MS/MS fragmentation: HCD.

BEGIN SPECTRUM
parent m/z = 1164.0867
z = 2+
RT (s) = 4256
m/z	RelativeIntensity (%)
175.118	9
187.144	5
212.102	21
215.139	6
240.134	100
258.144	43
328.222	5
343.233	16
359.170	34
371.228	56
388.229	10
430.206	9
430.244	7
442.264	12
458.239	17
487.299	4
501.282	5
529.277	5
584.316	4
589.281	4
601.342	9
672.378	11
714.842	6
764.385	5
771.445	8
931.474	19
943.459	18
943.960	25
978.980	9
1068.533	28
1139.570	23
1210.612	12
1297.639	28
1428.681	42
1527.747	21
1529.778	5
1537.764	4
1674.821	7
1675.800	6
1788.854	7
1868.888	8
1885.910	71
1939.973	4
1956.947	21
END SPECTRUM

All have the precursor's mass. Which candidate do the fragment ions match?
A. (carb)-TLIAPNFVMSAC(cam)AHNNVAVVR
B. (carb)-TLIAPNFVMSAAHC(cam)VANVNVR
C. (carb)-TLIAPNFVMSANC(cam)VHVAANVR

Answer: B ((carb)-TLIAPNFVMSAAHC(cam)VANVNVR). Match counts for b and y ions: 18 for A, 24 for B and 20 for C.

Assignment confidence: 99%
What each peak is: 175.118 y1; 212.102 PN internal; 240.134 b2-H2O; 258.144 b2; 343.233 a3; 359.170 PNF internal; 371.228 b3; 388.229 y3; 430.206 APNF internal; 442.264 b4; 458.239 PNFV internal; 487.299 y4; 584.316 y5-NH3; 589.281 PNFVM internal; 601.342 y5; 672.378 y6; 714.842 y13^2; 764.385 y14^2; 771.445 y7; 931.474 y8; 943.459 y17^2; 943.960 y17^2 M+1; 978.980 y18^2; 1068.533 y9; 1139.570 y10; 1210.612 y11; 1297.639 y12; 1428.681 y13; 1527.747 y14; 1674.821 y15; 1788.854 y16; 1868.888 y17-NH3; 1885.910 y17; 1956.947 y18